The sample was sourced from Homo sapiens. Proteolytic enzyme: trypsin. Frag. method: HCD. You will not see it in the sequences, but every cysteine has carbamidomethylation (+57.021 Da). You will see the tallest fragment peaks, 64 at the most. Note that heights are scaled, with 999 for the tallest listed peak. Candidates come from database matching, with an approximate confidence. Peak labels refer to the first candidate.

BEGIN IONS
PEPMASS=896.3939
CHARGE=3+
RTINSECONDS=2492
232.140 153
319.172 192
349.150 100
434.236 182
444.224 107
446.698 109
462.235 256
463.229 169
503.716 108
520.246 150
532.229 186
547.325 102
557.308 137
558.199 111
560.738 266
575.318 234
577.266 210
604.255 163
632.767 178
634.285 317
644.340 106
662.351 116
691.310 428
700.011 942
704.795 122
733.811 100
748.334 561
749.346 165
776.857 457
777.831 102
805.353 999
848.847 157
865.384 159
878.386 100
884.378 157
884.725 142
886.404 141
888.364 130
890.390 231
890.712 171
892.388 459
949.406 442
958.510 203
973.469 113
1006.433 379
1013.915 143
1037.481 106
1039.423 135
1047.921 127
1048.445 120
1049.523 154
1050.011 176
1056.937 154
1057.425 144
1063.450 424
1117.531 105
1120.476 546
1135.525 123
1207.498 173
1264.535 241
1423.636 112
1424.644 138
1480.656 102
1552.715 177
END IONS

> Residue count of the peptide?
36 residues long.

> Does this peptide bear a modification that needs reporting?
No, there is none to report.

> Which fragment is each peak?
232.14	y2
319.17	y3
463.23	y5
520.25	y6
577.27	y7
634.29	y8
691.31	y9
748.33	y10
805.35	y11
892.39	y12
446.70	y12++
949.41	y13
1006.43	y14
503.72	y14++
1063.45	y15
532.23	y15++
1120.48	y16
560.74	y16++
1207.50	y17
604.26	y17++
1264.54	y18
632.77	y18++
704.80	y20++
848.85	y24++
1056.94	y30++
462.24	b5
575.32	b6
662.35	b7
1135.53	b14
1423.64	b18
1480.66	b19
1047.92	y30-H2O++
444.22	b5-H2O
557.31	b6-H2O
644.34	b7-H2O
973.47	b12-H2O
1117.53	b14-H2O
434.24	a5
547.33	a6
890.39	prec-H2O+++
890.71	prec-NH3+++
349.15	int(GSGF)
1424.64	b18 13C

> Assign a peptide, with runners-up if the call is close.
IGSGFLSGGGGTGSSGGSGSGGGGSGGGGGGGSSGR (very high, 99%)